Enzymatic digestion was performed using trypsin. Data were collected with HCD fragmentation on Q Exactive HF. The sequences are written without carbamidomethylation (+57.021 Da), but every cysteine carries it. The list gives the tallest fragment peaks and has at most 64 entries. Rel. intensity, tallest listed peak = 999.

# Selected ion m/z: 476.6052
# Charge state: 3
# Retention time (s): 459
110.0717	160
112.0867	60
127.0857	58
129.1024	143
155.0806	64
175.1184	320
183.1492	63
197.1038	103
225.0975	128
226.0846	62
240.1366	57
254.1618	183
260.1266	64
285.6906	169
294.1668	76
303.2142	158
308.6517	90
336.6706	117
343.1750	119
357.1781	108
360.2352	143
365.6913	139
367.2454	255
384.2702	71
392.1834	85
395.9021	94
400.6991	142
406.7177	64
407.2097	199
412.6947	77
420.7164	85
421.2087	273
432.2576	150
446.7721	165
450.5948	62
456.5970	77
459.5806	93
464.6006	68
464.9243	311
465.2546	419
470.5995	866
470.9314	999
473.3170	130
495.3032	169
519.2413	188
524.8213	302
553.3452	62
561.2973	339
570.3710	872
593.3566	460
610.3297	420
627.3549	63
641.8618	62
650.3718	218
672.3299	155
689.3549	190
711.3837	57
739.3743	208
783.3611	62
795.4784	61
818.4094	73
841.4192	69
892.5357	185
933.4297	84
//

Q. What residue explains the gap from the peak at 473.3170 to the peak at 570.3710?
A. With a residue mass of 97.0528, proline (P) matches the gap of 97.0540.

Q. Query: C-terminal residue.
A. R, arginine.

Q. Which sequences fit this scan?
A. QNHRPPQPLKGR
Probability correct: 0.99
Alternative assignments: none close

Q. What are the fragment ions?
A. y1 175.1184, y3 360.2352, y4 473.3170, y5 570.3710, y5 2+ 285.6906, y7 795.4784, y8 892.5357, y8 2+ 446.7721, y9 2+ 524.8213, y10 2+ 593.3566, y10 3+ 395.9021, y11 2+ 650.3718, b6 2+ 365.6913, b11 2+ 627.3549, y5-NH3 553.3452, y11-NH3 2+ 641.8618, b2-H2O 225.0975, b2-NH3 226.0846, b4-NH3 519.2413, b4-NH3 2+ 260.1266, b5-NH3 2+ 308.6517, b6-NH3 2+ 357.1781, b7-H2O 2+ 420.7164, b7-NH3 2+ 421.2087, p-H2O 3+ 470.5995, p-NH3 3+ 470.9314, RP internal 254.1618, HR internal 294.1668, imm(H) 110.0717, imm(R-NH3) 112.0867